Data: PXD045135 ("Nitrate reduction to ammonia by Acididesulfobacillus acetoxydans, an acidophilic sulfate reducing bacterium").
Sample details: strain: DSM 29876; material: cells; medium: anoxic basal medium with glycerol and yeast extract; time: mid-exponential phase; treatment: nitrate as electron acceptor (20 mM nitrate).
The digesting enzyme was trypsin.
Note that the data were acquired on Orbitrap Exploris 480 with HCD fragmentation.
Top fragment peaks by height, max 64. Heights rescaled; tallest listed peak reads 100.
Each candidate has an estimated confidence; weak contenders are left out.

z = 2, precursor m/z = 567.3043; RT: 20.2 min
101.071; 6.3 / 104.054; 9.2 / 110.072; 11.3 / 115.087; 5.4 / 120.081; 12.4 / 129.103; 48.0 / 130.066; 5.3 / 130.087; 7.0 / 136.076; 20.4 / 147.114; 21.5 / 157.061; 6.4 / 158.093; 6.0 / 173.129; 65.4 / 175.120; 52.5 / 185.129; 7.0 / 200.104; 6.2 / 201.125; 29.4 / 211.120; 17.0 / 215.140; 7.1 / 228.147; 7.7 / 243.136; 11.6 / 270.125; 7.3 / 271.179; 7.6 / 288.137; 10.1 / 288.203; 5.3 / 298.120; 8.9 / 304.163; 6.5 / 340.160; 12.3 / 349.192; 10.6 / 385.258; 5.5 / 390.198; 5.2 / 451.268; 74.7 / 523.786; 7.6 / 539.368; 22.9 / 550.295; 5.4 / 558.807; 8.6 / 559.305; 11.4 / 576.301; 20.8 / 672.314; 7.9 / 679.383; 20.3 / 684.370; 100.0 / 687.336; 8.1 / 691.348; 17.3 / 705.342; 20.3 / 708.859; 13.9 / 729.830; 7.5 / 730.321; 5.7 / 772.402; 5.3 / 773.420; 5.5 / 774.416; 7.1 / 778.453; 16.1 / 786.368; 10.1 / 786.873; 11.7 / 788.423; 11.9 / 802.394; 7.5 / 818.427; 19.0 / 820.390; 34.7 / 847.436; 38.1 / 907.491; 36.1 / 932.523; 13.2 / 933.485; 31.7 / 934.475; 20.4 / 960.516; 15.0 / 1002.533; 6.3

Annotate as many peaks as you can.
mz,ion
147.11,y1 +K
349.19,y3 +AM
691.35,y6 +NEV
820.39,y7 +E
933.49,y8 +I
523.79,y9++ +L
201.13,b2 +SL
129.10,y1-H2O
130.09,y1-NH3
802.39,y7-H2O
173.13,a2
104.05,M immonium

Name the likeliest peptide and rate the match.
- SLIENEVAMK, probability 0.99
Further peaks fit a co-eluting peptide: EWLESVNEK, 2+, precursor 567.28. Ions: y3 390.20, y5 576.30, y6 705.34, y7 818.43